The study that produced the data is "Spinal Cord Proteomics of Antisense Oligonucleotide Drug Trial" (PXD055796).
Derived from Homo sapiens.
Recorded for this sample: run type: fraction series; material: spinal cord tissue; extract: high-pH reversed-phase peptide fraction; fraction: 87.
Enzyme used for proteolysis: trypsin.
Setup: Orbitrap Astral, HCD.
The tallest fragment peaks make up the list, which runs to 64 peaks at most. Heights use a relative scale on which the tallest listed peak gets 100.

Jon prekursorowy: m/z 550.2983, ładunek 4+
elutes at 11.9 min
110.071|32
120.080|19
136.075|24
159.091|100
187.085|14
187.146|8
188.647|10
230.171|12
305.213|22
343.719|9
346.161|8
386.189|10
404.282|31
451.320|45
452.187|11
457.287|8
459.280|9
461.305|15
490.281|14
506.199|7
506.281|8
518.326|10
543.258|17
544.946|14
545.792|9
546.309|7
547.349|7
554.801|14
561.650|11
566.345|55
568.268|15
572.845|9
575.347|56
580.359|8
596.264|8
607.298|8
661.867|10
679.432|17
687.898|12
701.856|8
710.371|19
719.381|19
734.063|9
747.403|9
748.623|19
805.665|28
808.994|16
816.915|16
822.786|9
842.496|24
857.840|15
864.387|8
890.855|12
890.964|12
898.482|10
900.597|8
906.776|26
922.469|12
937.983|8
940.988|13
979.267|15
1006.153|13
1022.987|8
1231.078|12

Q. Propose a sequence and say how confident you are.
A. (tmtpro)-VGGGWDTLEHYLDK(tmtpro)
Confidence in the match: 0.99

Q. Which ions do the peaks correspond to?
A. {"110.071": "Imm-H", "136.075": "Imm-Y", "159.091": "Imm-W", "305.213": "intact tag", "404.282": "b(1)", "451.320": "y(1)", "461.305": "b(2)", "490.281": "y(5)²⁺", "518.326": "b(3)", "543.258": "internal LEHY", "545.792": "precursor-H2O⁴⁺", "547.349": "a(4)", "554.801": "y(6)²⁺", "566.345": "y(2)", "575.347": "b(4)", "661.867": "y(8)²⁺", "679.432": "y(3)", "710.371": "y(9)-H2O²⁺", "719.381": "y(9)²⁺", "816.915": "b(12)²⁺", "842.496": "y(4)"}